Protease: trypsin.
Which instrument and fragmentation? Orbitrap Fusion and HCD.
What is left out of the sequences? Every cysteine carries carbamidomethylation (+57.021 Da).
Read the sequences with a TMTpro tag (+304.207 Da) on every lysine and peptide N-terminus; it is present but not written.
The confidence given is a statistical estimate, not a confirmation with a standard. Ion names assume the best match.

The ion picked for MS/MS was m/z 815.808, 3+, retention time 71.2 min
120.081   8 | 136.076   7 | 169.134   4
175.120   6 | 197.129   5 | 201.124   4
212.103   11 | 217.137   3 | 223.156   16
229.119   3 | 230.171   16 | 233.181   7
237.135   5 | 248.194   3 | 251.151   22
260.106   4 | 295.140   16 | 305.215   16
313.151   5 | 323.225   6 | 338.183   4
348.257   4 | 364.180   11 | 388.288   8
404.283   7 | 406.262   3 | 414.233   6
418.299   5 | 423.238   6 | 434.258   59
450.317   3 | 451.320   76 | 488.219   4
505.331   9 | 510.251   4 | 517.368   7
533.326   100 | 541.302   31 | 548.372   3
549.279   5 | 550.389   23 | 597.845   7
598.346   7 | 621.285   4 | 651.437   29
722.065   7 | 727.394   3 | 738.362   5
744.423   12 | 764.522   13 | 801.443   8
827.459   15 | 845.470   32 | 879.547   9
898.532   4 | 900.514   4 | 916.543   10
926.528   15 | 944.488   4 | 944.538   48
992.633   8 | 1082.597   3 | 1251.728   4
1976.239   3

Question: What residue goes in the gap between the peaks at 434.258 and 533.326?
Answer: Subtraction gives 99.068, which matches the residue mass of valine (V) (99.068).

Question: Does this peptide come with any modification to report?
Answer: No, nothing to report.

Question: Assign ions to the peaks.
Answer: [(451.320, "y1 +K"), (550.389, "y2 +V"), (651.437, "y3 +T"), (764.522, "y4 +I"), (879.547, "y5 +D"), (992.633, "y6 +L"), (1251.728, "y8 +MQ"), (434.258, "b1 +E"), (533.326, "b2 +V"), (744.423, "b4 +PN"), (845.470, "b5 +T"), (944.538, "b6 +V"), (541.302, "b7++ +H"), (597.845, "b8++ +L"), (727.394, "b10++ +MQ"), (827.459, "b5-H2O"), (926.528, "b6-H2O"), (406.262, "a1"), (505.331, "a2"), (916.543, "a6"), (169.134, "VP-CO internal"), (197.129, "VP internal"), (201.124, "TV internal"), (212.103, "PN internal"), (223.156, "HL-CO internal"), (229.119, "LD internal"), (237.135, "VH internal"), (251.151, "HL internal"), (260.106, "MQ internal"), (295.140, "PNT-H2O internal"), (313.151, "PNT internal"), (338.183, "TVH internal"), (488.219, "MQLD internal"), (510.251, "HLMQ internal"), (549.279, "PNTVH internal"), (305.215, "tag ion"), (598.346, "b8++ iso1")]

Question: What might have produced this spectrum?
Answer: EVPNTVHLMQLDITVK (confidence 99%)